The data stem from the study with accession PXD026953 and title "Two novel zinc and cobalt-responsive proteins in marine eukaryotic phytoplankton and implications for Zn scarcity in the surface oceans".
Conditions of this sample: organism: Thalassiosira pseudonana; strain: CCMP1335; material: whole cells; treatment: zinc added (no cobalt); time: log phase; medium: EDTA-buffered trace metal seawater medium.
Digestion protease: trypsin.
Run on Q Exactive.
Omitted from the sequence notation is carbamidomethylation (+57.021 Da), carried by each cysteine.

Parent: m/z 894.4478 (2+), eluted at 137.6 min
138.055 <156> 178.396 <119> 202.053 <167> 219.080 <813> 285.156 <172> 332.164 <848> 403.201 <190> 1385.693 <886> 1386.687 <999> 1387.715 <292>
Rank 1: AM(ox)LAPGESITVTSFYGK (60%)
Fragment annotation:
  1385.693 y_13
  219.080 b_2
  332.164 b_3
  403.201 b_4
  1386.687 y_13 13C